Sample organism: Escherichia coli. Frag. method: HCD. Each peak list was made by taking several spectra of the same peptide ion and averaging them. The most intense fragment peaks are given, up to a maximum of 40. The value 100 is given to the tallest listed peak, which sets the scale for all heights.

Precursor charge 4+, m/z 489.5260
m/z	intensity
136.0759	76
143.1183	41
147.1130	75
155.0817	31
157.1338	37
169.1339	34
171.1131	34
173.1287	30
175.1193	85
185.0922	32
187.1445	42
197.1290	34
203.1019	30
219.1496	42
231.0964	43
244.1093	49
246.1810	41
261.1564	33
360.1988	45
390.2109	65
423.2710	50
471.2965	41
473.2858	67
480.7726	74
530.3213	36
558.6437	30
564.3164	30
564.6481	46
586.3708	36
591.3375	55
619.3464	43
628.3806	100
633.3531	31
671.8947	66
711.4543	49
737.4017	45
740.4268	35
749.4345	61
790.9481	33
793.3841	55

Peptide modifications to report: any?
No modifications to list.

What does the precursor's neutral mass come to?
From (m/z − 1.00728) × 4 we get 1954.075 Da.

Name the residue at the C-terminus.
Arginine [R].

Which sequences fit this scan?
1) VFQTHSPVVDSISVKRR	99%

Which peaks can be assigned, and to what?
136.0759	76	?
143.1183	41	?
147.1130	75	?
155.0817	31	?
157.1338	37	?
169.1339	34	?
171.1131	34	?
173.1287	30	?
175.1193	85	y1
185.0922	32	?
187.1445	42	?
197.1290	34	?
203.1019	30	?
219.1496	42	a2
231.0964	43	?
244.1093	49	?
246.1810	41	?
261.1564	33	?
360.1988	45	?
390.2109	65	?
423.2710	50	y7++
471.2965	41	?
473.2858	67	?
480.7726	74	?
530.3213	36	y9++
558.6437	30	?
564.3164	30	?
564.6481	46	?
586.3708	36	?
591.3375	55	?
619.3464	43	y16+++
628.3806	100	y11++
633.3531	31	?
671.8947	66	y12++
711.4543	49	?
737.4017	45	?
740.4268	35	y13++
749.4345	61	?
790.9481	33	y14++
793.3841	55	?

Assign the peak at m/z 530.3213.
The signal at m/z 530.3213 corresponds to y9++, namely the last 9 residues (VDSISVKRR), charge 2+.

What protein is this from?
Large ribosomal subunit protein bL19 (rplS, P0A7K6), residues 73 to 89.

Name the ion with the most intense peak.
The annotation at m/z 628.3806 is y11++, which stands for the last 11 residues (PVVDSISVKRR), charge 2+.